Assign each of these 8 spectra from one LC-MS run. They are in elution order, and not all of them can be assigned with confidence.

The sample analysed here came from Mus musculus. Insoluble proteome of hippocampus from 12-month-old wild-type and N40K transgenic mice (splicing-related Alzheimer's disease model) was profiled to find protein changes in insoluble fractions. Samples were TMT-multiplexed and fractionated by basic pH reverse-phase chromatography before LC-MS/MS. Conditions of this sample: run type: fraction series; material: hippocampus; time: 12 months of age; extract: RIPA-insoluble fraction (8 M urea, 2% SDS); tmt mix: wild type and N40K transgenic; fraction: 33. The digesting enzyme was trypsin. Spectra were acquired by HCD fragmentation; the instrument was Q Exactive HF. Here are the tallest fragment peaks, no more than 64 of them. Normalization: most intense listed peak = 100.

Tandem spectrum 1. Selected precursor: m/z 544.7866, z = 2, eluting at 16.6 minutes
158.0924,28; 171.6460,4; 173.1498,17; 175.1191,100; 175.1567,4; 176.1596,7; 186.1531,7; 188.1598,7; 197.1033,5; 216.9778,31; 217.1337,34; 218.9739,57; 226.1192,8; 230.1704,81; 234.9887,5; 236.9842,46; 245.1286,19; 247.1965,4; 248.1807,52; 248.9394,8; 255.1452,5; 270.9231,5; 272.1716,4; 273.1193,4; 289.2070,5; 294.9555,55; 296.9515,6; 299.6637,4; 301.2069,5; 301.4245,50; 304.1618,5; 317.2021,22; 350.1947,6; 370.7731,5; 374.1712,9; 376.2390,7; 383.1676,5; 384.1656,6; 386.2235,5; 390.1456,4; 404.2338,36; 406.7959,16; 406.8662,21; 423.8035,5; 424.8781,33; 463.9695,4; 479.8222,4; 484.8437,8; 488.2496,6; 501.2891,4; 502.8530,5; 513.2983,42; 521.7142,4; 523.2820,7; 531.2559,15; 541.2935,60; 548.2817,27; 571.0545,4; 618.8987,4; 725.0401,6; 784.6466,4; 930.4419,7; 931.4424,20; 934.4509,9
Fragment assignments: 175.1191: y1 +R; 304.1618: y2 +E; 548.2817: y4 +PF; 317.2021: b1 +(+229.16)-S; 404.2338: b2 +S; 541.2935: b3 +H; 158.0924: y1-NH3; 531.2559: y4-NH3; 386.2235: b2-H2O; 523.2820: b3-H2O; 289.2070: a1; 376.2390: a2; 513.2983: a3; 374.1712: int. PFE; 230.1704: tag ion
Rank 1: (+229.16)-SSHPFER [0.70]

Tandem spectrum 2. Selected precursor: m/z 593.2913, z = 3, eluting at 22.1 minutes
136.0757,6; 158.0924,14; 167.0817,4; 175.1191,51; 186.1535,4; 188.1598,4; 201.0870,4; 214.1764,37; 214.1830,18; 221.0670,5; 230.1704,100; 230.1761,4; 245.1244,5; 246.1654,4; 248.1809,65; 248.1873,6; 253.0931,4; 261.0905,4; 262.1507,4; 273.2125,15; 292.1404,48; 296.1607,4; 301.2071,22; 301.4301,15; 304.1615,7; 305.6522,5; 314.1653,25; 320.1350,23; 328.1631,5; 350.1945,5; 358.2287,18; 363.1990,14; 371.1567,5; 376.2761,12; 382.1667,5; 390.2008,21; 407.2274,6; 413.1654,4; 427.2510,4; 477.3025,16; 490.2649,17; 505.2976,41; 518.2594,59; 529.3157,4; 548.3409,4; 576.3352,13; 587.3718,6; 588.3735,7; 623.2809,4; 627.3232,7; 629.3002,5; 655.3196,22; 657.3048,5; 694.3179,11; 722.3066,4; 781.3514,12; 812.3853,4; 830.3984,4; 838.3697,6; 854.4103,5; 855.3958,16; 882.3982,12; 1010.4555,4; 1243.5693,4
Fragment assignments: 175.1191: y1 +R; 262.1507: y2 +S; 363.1990: y3 +T; 623.2809: y5 +ME; 694.3179: y6 +A; 781.3514: y7 +S; 882.3982: y8 +T; 1010.4555: y9 +Q; 390.2008: b1 +(+229.16)-C(+57.02); 518.2594: b2 +Q; 655.3196: b3 +H; 328.1631: b3(2+); 158.0924: y1-NH3; 245.1244: y2-NH3; 1243.5693: y11-NH3; 490.2649: a2; 627.3232: a3; 230.1704: tag ion
Rank 1: (+229.16)-C(+57.02)QHLQTSAMETSR [0.99]
Monoisotopic mass: 1776.8450 Da

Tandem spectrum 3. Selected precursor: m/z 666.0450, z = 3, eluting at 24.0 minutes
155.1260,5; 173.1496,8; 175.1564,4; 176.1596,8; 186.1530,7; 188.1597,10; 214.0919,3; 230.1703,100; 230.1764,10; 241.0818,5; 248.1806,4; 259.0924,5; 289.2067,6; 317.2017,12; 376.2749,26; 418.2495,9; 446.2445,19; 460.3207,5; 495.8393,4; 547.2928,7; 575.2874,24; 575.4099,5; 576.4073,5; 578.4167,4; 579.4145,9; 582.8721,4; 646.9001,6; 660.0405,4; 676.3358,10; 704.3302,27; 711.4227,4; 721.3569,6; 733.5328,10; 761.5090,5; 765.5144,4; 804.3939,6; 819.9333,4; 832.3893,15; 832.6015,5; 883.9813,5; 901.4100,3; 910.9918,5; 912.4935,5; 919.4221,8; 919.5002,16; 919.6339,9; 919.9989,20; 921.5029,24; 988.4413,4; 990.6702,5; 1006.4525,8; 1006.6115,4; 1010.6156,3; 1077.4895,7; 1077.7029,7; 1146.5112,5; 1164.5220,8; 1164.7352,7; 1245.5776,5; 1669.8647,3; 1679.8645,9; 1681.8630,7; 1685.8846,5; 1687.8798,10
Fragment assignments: 376.2749: y1 +K(+229.16); 733.5328: y2 +K(+229.16); 832.6015: y3 +V; 919.6339: y4 +S; 460.3207: y4(2+); 990.6702: y5 +A; 495.8393: y5(2+); 1077.7029: y6 +S; 1164.7352: y7 +S; 582.8721: y7(2+); 646.9001: y8(2+) +Q; 711.4227: y9(2+) +E; 317.2017: b1 +(+229.16)-S; 446.2445: b2 +E; 575.2874: b3 +E; 704.3302: b4 +E; 832.3893: b5 +Q; 919.4221: b6 +S; 1006.4525: b7 +S; 1077.4895: b8 +A; 1164.5220: b9 +S; 901.4100: b6-H2O; 988.4413: b7-H2O; 1146.5112: b9-H2O; 1245.5776: b10-H2O; 289.2067: a1; 418.2495: a2; 547.2928: a3; 676.3358: a4; 804.3939: a5; 660.0405: precursor-H2O(3+); 241.0818: int. EE-H2O; 259.0924: int. EE; 230.1703: tag ion
Rank 1: (+229.16)-SEEEQSSASVK(+229.16)K(+229.16) [0.99]
Monoisotopic mass: 1995.1093 Da

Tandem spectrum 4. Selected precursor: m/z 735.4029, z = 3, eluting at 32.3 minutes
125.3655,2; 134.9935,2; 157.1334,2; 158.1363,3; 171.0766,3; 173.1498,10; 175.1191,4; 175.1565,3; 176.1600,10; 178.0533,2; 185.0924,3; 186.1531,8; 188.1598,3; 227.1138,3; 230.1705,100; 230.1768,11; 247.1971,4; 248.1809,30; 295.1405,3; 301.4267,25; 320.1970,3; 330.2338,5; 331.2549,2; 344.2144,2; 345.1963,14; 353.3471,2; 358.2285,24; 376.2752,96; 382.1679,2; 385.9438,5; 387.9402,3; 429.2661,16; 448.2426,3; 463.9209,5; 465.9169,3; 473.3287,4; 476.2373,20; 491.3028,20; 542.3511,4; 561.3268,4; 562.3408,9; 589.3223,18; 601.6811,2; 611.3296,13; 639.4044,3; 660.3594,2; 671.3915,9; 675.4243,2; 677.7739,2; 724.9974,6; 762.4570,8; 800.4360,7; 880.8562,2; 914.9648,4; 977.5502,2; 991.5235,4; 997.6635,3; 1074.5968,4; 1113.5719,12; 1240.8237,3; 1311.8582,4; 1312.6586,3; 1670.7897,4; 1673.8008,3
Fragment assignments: 376.2752: y1 +K(+229.16); 491.3028: y2 +D; 562.3408: y3 +A; 675.4243: y4 +L; 762.4570: y5 +S; 977.5502: y7 +SQ; 1074.5968: y8 +P; 358.2285: b1 +(+229.16)-Q; 429.2661: b2 +A; 542.3511: b3 +L; 671.3915: b4 +E; 800.4360: b5 +E; 914.9648: b15(2+); 1113.5719: b8-NH3; 330.2338: a1; 230.1705: tag ion
Rank 1: (+229.16)-QALEESSRPSQSLADK(+229.16) [0.99]
Monoisotopic mass: 2203.1850 Da

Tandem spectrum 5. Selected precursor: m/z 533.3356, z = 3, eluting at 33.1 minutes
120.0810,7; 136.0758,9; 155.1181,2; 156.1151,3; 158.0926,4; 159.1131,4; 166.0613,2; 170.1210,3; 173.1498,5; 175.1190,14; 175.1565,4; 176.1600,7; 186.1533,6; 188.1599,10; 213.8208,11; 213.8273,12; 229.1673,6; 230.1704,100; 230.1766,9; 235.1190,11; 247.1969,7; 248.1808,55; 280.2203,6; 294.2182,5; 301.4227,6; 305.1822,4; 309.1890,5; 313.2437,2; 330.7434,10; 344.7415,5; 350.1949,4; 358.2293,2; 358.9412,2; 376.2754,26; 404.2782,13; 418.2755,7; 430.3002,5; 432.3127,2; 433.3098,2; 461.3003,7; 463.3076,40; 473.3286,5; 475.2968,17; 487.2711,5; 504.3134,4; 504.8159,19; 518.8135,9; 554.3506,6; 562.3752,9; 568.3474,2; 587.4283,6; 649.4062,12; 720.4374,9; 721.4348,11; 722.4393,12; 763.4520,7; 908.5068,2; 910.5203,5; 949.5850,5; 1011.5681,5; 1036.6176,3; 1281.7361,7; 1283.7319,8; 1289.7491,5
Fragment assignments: 376.2754: y1 +K(+229.16); 463.3076: y2 +S; 562.3752: y3 +V; 649.4062: y4 +S; 763.4520: y5 +N; 910.5203: y6 +F; 1011.5681: y7 +T; 587.4283: b1 +(+229.16)-K(+229.16); 294.2182: b1(2+); 344.7415: b2(2+) +T; 418.2755: b3(2+) +F; 949.5850: b4 +N; 475.2968: b4(2+); 1036.6176: b5 +S; 518.8135: b5(2+); 568.3474: b6(2+) +V; 120.0810: immonium F; 230.1704: tag ion
Rank 1: (+229.16)-K(+229.16)TFNSVSK(+229.16) [0.99]
Monoisotopic mass: 1596.9808 Da

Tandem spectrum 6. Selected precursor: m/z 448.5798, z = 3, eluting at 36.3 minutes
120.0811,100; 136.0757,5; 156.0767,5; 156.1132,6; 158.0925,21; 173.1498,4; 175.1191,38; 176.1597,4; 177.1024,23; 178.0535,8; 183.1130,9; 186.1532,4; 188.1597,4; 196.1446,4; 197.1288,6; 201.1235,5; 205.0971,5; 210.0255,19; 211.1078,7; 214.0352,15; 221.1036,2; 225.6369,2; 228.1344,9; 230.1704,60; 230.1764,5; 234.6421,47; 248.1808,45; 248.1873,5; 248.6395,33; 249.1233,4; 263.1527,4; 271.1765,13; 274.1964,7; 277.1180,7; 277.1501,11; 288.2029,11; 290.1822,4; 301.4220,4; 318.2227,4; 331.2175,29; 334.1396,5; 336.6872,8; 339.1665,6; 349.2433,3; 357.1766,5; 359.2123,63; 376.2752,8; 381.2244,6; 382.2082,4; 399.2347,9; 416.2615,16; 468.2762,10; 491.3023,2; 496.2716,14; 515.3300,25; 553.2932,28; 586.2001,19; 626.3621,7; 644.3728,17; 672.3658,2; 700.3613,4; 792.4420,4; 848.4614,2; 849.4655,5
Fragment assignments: 175.1191: y1 +R; 288.2029: y2 +L; 416.2615: y3 +Q; 515.3300: y4 +V; 644.3728: y5 +E; 848.4614: y7 +GF; 359.2123: b1 +(+229.16)-E; 496.2716: b2 +H; 248.6395: b2(2+); 553.2932: b3 +G; 277.1501: b3(2+); 700.3613: b4 +F; 158.0925: y1-NH3; 271.1765: y2-NH3; 399.2347: y3-NH3; 626.3621: y5-H2O; 331.2175: a1; 468.2762: a2; 672.3658: precursor(2+); 177.1024: int. GF-CO; 205.0971: int. GF; 228.1344: int. VQ; 249.1233: int. FE-CO; 277.1180: int. FE; 334.1396: int. GFE; 339.1665: int. EVQ-H2O; 357.1766: int. EVQ; 120.0811: immonium F; 230.1704: tag ion
Rank 1: (+229.16)-EHGFEVQLR [0.99]
Monoisotopic mass: 1342.7196 Da

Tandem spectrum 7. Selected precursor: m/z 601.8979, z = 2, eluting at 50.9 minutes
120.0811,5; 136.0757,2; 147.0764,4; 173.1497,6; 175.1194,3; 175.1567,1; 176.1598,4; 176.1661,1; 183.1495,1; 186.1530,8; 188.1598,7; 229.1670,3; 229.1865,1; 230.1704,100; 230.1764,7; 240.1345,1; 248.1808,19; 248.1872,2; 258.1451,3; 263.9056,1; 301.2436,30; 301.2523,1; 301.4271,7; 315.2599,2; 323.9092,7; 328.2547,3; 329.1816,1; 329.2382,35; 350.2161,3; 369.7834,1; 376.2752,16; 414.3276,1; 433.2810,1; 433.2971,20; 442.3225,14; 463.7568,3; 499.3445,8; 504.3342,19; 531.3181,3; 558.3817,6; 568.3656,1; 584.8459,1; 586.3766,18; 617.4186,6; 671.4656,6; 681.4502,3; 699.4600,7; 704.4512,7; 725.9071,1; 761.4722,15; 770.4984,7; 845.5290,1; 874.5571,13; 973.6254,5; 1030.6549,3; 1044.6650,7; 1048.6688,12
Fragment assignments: 376.2752: y1 +K(+229.16); 433.2971: y2 +G; 504.3342: y3 +A; 617.4186: y4 +I; 704.4512: y5 +S; 761.4722: y6 +G; 874.5571: y7 +L; 329.2382: b1 +(+229.16)-V; 442.3225: b2 +L; 499.3445: b3 +G; 586.3766: b4 +S; 699.4600: b5 +I; 770.4984: b6 +A; 568.3656: b4-H2O; 681.4502: b5-H2O; 301.2436: a1; 414.3276: a2; 558.3817: a4; 671.4656: a5; 240.1345: int. LGS-H2O; 258.1451: int. LGS; 329.1816: int. GSIA; 230.1704: tag ion
Rank 1: (+229.16)-VLGSIAGK(+229.16) [0.99]
Monoisotopic mass: 1201.7800 Da

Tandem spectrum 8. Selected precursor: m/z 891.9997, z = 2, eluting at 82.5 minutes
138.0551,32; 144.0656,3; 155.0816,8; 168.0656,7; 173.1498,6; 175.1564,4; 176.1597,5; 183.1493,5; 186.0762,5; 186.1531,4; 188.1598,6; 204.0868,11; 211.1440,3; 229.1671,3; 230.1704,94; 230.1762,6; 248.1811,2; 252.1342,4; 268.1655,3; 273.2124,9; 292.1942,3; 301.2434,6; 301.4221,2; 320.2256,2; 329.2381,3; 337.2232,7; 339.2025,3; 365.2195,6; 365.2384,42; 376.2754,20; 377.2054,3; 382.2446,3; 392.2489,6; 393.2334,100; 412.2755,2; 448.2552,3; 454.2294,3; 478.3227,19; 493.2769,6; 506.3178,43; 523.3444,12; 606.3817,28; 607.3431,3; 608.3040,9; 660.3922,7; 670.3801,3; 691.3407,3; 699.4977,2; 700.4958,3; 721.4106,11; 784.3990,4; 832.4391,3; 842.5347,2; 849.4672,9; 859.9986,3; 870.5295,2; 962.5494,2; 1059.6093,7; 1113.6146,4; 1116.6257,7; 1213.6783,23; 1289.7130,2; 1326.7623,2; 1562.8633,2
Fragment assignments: 376.2754: y1 +K(+229.16); 523.3444: y2 +F; 670.3801: y3 +M(+15.99); 393.2334: b1 +(+229.16)-Y; 506.3178: b2 +L; 660.3922: b4 +PG; 870.5295: b6 +PL; 1113.6146: b8 +QD; 606.3817: y3-CH4SO; 721.4106: y4-CH4SO; 849.4672: y5-CH4SO; 962.5494: y6-CH4SO; 1059.6093: y7-CH4SO; 1116.6257: y8-CH4SO; 1213.6783: y9-CH4SO; 1326.7623: y10-CH4SO; 365.2384: a1; 478.3227: a2; 842.5347: a6; 859.9986: precursor-CH4SO(2+); 252.1342: int. PGP; 268.1655: int. LPG; 339.2025: int. PLQ; 365.2195: int. LPGP; 454.2294: int. PLQD; 493.2769: int. PGPLQ; 608.3040: int. PGPLQD; 230.1704: tag ion
Rank 1: (+229.16)-YLPGPLQDM(+15.99)FK(+229.16) [0.99]
Monoisotopic mass: 1781.9792 Da